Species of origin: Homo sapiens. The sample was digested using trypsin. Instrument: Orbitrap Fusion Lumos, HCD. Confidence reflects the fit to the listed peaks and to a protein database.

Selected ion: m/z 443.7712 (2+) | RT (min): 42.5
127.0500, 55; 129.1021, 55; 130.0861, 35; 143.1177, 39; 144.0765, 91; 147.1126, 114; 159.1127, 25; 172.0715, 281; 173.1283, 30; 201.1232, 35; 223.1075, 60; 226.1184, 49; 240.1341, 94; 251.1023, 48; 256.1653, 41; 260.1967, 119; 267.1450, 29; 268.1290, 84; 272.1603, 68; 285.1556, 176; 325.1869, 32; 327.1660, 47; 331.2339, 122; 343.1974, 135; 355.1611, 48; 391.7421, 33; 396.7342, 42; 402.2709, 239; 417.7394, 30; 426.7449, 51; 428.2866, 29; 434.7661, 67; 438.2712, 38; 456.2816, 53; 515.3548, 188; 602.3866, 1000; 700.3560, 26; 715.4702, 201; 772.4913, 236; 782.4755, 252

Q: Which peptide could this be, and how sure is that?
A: NGLSLAALK
ID confidence: 99%

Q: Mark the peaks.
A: [(602.3866, "y6"), (172.0715, "b2"), (402.2709, "y4"), (772.4913, "y8"), (715.4702, "y7"), (515.3548, "y5"), (285.1556, "b3"), (343.1974, "internal SLAA"), (331.2339, "y3"), (260.1967, "y2"), (147.1126, "y1"), (144.0765, "a2"), (268.1290, "b3-NH3"), (272.1603, "internal SLA"), (434.7661, "p-H2O^2"), (129.1021, "y1-H2O"), (355.1611, "b4-NH3"), (256.1653, "internal LAA"), (201.1232, "internal LS"), (130.0861, "y1-NH3"), (173.1283, "internal LS-CO"), (267.1450, "b3-H2O")]

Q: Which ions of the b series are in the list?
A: b2 and b3.

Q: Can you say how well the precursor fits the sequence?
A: The m/z should be 443.7715 in theory, so the error is -0.6 ppm.